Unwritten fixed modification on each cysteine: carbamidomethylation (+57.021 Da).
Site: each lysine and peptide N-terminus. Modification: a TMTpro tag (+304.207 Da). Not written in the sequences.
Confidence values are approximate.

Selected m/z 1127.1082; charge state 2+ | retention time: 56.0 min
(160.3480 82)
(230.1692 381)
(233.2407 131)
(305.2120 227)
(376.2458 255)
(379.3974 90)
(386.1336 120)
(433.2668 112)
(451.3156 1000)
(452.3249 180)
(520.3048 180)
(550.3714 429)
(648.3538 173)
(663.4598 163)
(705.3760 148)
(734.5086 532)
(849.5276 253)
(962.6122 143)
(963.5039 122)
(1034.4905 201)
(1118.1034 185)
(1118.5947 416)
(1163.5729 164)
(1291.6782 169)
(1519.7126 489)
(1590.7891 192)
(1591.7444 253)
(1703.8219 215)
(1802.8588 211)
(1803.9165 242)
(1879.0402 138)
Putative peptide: AGSGAGGGGSAEQLDALVK, probability 0.99
PTMs: only the fixed ones; Chemical formula: C83[13C]14H163N23[15N]4O33; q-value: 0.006; From protein: Glutaredoxin-related protein 5, mitochondrial (GLRX5, Q86SX6); Position in protein: 32-50; Protein's organism: Homo sapiens; Measured neutral mass: 2252.202 Da; Specificity: one end was not made by the enzyme
Fragment matches: y1 = 451.3156 | y4 = 734.5086 | b15 = 1519.7126 | y2 = 550.3714 | parent-NH3²⁺ = 1118.5947 | b1 = 376.2458 | y5 = 849.5276 | y17-NH3 = 1803.9165 | whole tag = 305.2120 | b17 = 1703.8219 | b11 = 1034.4905 | b16 = 1590.7891 | parent-H2O²⁺ = 1118.1034 | b3 = 520.3048 | b5 = 648.3538 | b12 = 1163.5729 | y3 = 663.4598 | b6 = 705.3760 | y6 = 962.6122 | b2 = 433.2668

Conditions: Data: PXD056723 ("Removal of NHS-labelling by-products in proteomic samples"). Species listed for the study: Homo sapiens and Bos taurus. The sample: strain: Expi293; material: cell line tryptic peptides; treatment: Tris quench. Cleaved with trypsin. Spectra were acquired by HCD fragmentation; the instrument was Orbitrap Ascend.